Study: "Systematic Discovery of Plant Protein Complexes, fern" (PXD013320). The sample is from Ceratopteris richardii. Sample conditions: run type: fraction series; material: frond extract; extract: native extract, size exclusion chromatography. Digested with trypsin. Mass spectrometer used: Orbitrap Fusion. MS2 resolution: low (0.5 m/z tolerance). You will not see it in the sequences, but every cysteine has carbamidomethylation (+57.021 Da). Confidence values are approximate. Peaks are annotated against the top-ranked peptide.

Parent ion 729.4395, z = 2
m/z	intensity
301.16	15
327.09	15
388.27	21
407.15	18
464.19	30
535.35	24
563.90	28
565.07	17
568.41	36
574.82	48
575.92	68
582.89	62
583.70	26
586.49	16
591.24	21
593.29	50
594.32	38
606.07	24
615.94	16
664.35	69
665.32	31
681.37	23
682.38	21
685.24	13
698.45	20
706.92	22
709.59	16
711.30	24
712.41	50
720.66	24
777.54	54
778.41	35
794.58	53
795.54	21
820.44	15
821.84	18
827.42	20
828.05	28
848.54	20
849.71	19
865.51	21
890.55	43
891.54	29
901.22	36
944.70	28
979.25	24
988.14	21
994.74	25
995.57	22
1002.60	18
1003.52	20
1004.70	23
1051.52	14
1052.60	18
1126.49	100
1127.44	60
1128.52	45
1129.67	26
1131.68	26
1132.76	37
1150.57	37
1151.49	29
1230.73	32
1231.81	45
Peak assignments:
  407.15 y3
  464.19 y4
  593.29 y5
  664.35 y6
  777.54 y7
  890.55 y8
  1003.52 y9
  1131.68 y10
  1230.73 y11
  615.94 y11^2
  327.09 b3
  568.41 b5
  681.37 b6
  794.58 b7
  865.51 b8
  994.74 b9
  1051.52 b10
  848.54 b8-17
  720.66 p-18^2
  665.32 y6 iso1
  795.54 b7 iso1
  891.54 y8 iso1
Call: NIVQILLAEGFLK
Confidence: 0.99
Chemical formula: C69H116N16O18 | Monoisotopic mass: 1456.8654 Da | Precursor mass error: -0.6 ppm | Intensity explained: 34% | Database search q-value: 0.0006 | Neutral mass: 1456.864 Da